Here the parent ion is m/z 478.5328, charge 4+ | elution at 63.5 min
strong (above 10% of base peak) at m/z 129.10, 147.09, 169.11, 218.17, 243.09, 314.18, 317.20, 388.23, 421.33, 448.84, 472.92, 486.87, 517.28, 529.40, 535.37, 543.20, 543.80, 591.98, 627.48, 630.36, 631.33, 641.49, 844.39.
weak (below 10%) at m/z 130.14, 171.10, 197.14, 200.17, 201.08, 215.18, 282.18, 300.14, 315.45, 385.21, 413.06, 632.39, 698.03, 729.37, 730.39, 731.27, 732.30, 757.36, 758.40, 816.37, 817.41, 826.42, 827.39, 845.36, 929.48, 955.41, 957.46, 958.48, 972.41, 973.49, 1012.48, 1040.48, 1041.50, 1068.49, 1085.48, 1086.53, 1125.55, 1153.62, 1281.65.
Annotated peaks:
m/z 147.09: y1
m/z 218.17: y2
m/z 317.20: y3
m/z 388.23: y4
m/z 517.28: y5
m/z 630.36: y6
m/z 729.37: y7
m/z 421.33: b7 2+
m/z 972.41: b8
m/z 486.87: b8 2+
m/z 1085.48: b9
m/z 543.20: b9 2+
m/z 591.98: b10 2+
m/z 1281.65: b11
m/z 641.49: b11 2+
m/z 698.03: b12 2+
m/z 129.10: y1-H2O
m/z 200.17: y2-H2O
m/z 201.08: y2-NH3
m/z 300.14: y3-NH3
m/z 631.33: y6 M+1
m/z 730.39: y7 M+1
m/z 973.49: b8 M+1
m/z 1086.53: b9 M+1
Peptide call: KISNIREMLPVLEAVAK (confidence 0.99)
PTMs: none
Elemental formula: C85H151N23O24S
Monoisotopic mass: 1910.1023 Da
Mass error: -0.1 ppm
Bond coverage: 10 of 16
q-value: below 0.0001
Neutral mass: 1910.102 Da

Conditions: Protein digestion was performed with trypsin. Instrument: Orbitrap Fusion; fragmentation: HCD. Fragment masses are of low resolution, good to about 0.5 m/z.